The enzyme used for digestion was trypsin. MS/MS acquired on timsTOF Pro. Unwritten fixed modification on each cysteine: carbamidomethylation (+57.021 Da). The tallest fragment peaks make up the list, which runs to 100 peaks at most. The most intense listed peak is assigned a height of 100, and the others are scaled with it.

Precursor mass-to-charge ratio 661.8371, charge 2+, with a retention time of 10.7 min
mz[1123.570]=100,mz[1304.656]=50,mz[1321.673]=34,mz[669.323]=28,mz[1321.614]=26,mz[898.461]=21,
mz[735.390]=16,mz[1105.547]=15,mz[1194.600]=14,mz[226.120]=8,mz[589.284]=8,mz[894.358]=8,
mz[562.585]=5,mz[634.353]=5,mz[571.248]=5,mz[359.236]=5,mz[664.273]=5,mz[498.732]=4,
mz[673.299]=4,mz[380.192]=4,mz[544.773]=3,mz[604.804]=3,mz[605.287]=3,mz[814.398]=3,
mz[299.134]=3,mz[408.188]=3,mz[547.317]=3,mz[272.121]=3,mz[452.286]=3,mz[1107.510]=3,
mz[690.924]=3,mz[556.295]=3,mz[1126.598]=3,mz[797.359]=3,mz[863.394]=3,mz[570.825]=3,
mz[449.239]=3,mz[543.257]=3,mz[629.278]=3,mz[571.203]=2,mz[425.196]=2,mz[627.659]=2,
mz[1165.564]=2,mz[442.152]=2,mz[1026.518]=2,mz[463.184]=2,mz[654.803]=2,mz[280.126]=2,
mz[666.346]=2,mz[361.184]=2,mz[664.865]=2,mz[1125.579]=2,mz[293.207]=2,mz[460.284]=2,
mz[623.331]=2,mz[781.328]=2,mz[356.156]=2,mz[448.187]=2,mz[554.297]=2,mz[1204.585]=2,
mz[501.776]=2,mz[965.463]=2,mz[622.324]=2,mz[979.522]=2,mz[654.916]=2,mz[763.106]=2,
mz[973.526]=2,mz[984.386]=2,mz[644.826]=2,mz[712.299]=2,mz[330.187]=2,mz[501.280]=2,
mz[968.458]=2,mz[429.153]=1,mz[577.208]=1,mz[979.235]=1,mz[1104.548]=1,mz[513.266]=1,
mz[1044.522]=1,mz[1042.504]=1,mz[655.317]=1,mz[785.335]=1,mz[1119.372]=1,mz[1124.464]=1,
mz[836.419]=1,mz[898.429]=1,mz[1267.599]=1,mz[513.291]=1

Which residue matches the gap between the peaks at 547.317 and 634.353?
The gap amounts to 87.036; the matching residue is serine (S) at residue mass 87.032.

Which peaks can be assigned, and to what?
- y_3 +ALR, 359.236
- y_4 +T, 460.284
- y_5 +S, 547.317
- y_6 +S, 634.353
- y_7 +T, 735.390
- y_8 +Y, 898.461
- y_9 +Q, 1026.518
- y_10 +P, 1123.570
- y_11 +A, 1194.600
- b_8, 863.394
- y_10-H2O, 1105.547
- y_11-NH3++, 589.284
- b_3-NH3, 280.126
- b_4-NH3, 408.188
- b_5-NH3, 571.248
- int. PQ, 226.120

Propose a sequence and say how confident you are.
QAPQYTSSTALR (secure)

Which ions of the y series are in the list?
y3, y4, y5, y6, y7, y8, y9, y10 and y11.

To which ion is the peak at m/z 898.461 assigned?
The ion observed at m/z 898.461 is y_8. It represents the last 8 residues (YTSSTALR), charge 1+.

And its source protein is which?
Sulfatase (Amuc_1655, B2UM30), residues 459 to 470.